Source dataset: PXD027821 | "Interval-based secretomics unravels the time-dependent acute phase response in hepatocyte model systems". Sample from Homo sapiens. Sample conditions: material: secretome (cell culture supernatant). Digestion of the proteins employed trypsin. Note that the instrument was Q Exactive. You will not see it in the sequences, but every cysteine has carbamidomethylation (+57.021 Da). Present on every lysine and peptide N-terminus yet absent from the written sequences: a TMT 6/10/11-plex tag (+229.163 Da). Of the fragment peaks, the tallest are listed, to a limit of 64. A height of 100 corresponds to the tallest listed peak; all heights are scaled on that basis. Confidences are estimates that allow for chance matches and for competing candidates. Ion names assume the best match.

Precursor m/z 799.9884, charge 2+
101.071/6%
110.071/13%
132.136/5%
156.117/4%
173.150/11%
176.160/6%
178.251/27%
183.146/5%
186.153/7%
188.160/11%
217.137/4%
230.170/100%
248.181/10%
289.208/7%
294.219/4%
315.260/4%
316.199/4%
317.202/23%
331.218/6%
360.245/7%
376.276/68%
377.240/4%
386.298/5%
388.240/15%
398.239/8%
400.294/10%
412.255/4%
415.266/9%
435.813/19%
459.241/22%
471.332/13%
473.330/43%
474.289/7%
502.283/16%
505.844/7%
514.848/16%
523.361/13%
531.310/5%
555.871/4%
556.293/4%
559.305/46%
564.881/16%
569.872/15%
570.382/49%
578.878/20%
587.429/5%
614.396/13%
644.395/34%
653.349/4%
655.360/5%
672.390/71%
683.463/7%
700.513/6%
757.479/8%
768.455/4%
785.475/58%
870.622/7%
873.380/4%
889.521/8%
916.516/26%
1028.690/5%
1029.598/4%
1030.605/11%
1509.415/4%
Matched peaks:
  230.170 cleaved tag
  289.208 a1+
  317.202 b1+
  360.245 a2+
  376.276 y1+
  388.240 b2+
  398.239 internal NGLL
  473.330 y2+
  474.289 a3+
  502.283 b3+
  531.310 a4+
  559.305 b4+
  570.382 y3+
  644.395 a5+
  655.360 b5-NH3+
  672.390 b5+
  683.463 y4+
  757.479 a6+
  785.475 b6+
  916.516 b7+
  1029.598 b8+
Suggested sequence: SANGLLMLPPK
Match confidence: near certain, 99%
Close rivals: nothing close
Mods: only the fixed ones | Monoisotopic mass: 1597.9631 Da | Mass error: -0.6 ppm | Matched intensity: 62% | Bond coverage: 10 of 10 | Protein: Gephyrin (GPHN, Q9NQX3) | Location: 705-715 | Observed mass: 1597.962 Da